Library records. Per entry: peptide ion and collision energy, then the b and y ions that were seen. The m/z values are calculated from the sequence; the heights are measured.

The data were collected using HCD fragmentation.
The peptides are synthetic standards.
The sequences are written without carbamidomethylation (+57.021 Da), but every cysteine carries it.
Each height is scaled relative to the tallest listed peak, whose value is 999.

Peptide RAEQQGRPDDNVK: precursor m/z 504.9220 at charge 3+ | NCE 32
147.113	238	y1
228.146	13	b2
246.181	38	y2
344.169	14	y6^2
357.188	35	b3
360.224	61	y3
413.718	69	b7^2
475.251	36	y4
485.247	47	b4
519.757	186	b9^2
577.271	588	b10^2
578.789	12	y10^2
634.292	999	b11^2
643.310	17	y11^2
670.327	390	b6
678.829	16	y12^2
683.827	249	b12^2
687.331	45	y6

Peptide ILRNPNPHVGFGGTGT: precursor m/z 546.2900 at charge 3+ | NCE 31
120.066	999	y1
177.087	518	y2
227.175	49	b2
278.135	42	y3
354.711	304	b6^2
383.277	74	b3
403.238	158	b7^2
471.767	829	b8^2
497.319	185	b4
521.301	746	b9^2
549.812	416	b10^2
623.346	357	b11^2
651.857	404	b12^2
680.368	990	b13^2
695.336	52	y8
708.415	875	b6
730.891	543	b14^2
759.402	557	b15^2
805.468	42	b7
942.527	194	b8
1041.595	115	b9

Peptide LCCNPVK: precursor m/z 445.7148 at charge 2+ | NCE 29
147.113	189	y1
246.181	31	y2
274.122	167	b2
343.234	339	y3
389.173	175	y6^2
434.153	19	b3
457.277	104	y4
548.196	119	b4
617.308	756	y5
645.248	28	b5
744.317	4	b6
777.338	999	y6

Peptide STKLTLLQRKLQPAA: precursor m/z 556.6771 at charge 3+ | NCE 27
161.092	217	y2
189.087	241	b2
258.145	854	y3
317.182	84	b3
379.245	18	b7^2
386.203	38	y4
430.266	139	b4
443.274	18	b8^2
456.275	12	y8^2
499.287	8	y5
512.817	34	y9^2
521.324	250	b9^2
531.314	54	b5
569.359	86	y10^2
585.372	65	b10^2
619.883	560	y11^2
627.382	18	y6
641.914	127	b11^2
644.398	76	b6
676.425	999	y12^2
705.943	814	b12^2
740.472	754	y13^2
754.470	13	b13^2
757.482	25	b7
789.988	22	b14^2
790.996	26	y14^2
1024.626	12	y9

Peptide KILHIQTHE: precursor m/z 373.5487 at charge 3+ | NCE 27
148.060	456	y1
242.186	14	b2
246.668	110	b4^2
257.616	4	y4^2
285.119	333	y2
303.210	23	b5^2
314.158	190	y5^2
355.270	38	b3
367.240	14	b6^2
382.688	999	y6^2
386.167	249	y3
417.763	8	b7^2
439.230	513	y7^2
486.293	29	b8^2
492.329	167	b4
495.772	544	y8^2
514.226	223	y4
627.310	233	y5
733.472	7	b6
764.369	123	y6
834.520	14	b7
877.453	13	y7

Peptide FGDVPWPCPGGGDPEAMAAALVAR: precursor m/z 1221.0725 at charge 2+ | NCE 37
175.119	74	y1
205.097	26	b2
246.156	36	y2
320.124	248	b3
345.224	34	y3
419.193	18	b4
458.309	32	y4
516.245	32	b5
529.346	40	y5
600.383	42	y6
671.420	60	y7
702.325	12	b6
741.872	135	y16^2
799.377	7	b7
802.460	49	y8
821.887	20	y17^2
870.414	29	y18^2
873.497	121	y9
1002.540	18	y10
1099.593	999	y11
1214.620	29	y12
1271.641	23	y13
1328.663	48	y14
1385.684	41	y15
1482.737	270	y16
1642.768	31	y17
1739.820	162	y18